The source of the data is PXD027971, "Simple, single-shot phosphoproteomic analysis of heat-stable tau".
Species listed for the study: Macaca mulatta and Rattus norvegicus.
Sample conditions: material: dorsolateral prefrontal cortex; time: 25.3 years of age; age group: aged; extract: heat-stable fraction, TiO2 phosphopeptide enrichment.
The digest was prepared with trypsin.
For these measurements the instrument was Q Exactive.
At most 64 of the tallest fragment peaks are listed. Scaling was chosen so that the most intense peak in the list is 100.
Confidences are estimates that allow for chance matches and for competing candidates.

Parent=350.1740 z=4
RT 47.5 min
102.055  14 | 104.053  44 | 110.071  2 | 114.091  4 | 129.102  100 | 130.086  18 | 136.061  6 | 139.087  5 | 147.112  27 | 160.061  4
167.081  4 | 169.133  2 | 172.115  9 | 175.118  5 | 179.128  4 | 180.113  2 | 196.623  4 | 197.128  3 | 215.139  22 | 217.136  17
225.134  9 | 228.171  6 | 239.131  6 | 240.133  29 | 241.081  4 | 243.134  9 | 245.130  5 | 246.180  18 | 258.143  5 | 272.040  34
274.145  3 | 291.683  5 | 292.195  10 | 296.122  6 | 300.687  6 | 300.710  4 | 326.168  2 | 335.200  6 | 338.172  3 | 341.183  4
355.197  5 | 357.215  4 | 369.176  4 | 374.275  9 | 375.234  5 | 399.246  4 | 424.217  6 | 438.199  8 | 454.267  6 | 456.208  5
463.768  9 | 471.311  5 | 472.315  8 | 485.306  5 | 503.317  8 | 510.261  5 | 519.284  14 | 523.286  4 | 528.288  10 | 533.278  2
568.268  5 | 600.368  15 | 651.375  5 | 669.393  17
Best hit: MLEEKS(+79.97)PEKVK
Certainty: 0.99
Elemental formula: C57H101N14O22PS; Calculated mass: 1396.6673 Da; Backbone bonds with an ion: 6 of 10; Measured neutral mass: 1396.667 Da
Peak labels:
147.112 → y1
246.180 → y2
374.275 → y3
503.317 → y4
600.368 → y5
300.687 → y5++
245.130 → b2
129.102 → y1-H2O
130.086 → y1-NH3
228.171 → y2-H2O
179.128 → y3-NH3++
485.306 → y4-H2O
291.683 → y5-H2O++
669.393 → y6-H3PO4
335.200 → y6-H3PO4++
399.246 → y7-H3PO4++
463.768 → y8-H3PO4++
528.288 → y9-H3PO4++
568.268 → y9-H2O++
217.136 → a2
355.197 → internal-PEK
357.215 → internal-EKV
454.267 → internal-PEKV
102.055 → immonium E
104.053 → immonium M